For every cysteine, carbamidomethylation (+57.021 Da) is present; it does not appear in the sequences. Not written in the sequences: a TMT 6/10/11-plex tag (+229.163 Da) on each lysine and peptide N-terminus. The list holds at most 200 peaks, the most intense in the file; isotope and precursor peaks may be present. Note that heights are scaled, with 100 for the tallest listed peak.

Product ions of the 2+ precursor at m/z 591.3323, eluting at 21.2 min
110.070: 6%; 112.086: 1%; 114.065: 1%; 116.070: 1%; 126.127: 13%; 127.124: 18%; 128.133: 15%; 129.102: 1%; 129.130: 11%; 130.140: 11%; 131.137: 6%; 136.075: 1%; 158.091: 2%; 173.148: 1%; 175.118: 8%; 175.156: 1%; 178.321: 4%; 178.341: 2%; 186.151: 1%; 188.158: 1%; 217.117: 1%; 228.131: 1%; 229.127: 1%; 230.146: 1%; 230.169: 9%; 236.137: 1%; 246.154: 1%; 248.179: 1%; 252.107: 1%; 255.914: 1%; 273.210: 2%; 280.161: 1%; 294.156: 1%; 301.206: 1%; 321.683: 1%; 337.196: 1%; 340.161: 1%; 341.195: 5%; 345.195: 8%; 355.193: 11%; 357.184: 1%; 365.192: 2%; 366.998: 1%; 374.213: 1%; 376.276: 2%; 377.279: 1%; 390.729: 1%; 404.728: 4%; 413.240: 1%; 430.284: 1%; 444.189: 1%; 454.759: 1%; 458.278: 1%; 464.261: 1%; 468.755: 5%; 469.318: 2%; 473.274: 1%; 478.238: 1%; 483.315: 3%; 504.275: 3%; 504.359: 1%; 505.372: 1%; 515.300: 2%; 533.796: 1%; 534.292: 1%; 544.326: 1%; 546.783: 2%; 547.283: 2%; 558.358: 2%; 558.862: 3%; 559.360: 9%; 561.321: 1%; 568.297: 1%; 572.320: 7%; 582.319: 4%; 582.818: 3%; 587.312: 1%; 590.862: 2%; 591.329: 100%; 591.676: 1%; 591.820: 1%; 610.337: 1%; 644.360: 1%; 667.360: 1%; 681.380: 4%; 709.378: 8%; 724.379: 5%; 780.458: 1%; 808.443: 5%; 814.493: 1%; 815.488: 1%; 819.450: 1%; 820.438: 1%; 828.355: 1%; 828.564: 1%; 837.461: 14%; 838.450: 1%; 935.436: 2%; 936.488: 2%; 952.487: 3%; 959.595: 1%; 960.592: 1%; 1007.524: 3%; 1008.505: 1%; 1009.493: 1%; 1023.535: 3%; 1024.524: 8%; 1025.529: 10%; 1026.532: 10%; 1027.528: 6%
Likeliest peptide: DLGGHVQAR, 99%
Chemical formula: C47[13C]4H85N16[15N]O15 | Monoisotopic mass: 1180.6516 Da | Bond coverage: 8 of 8 | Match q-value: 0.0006 | Organism: Homo sapiens
Ions assigned:
  110.070 immonium H
  112.086 immonium R-17
  126.127 reporter ion
  127.124 reporter ion
  128.133 reporter ion
  129.130 reporter ion
  130.140 reporter ion
  131.137 reporter ion
  158.091 y1-17
  175.118 y1
  228.131 int VQ
  229.127 y2-17
  230.169 tag ion
  246.154 y2
  252.107 int GGH
  294.156 int GHV
  345.195 b1
  355.193 b5^2+
  357.184 y3-17
  365.192 int HVQ
  374.213 y3
  404.728 b6^2+
  430.284 a2
  458.278 b2
  468.755 b7^2+
  504.275 b8^2+
  515.300 b3
  544.326 a4
  572.320 b4
  582.319 prec-18^2+
  582.818 prec-18^2+ isotope
  591.329 prec^2+
  610.337 y5
  667.360 y6
  681.380 a5
  709.378 b5
  724.379 y7
  808.443 b6
  820.438 y8-17
  837.461 y8

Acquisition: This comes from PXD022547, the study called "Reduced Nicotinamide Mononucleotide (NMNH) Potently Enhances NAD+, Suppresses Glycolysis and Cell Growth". Sample source (organism): Homo sapiens. Experimental condition: material: cultured cells. Enzymatic digestion was performed using trypsin. Precursors were fragmented using HCD; instrument: Orbitrap Fusion Lumos.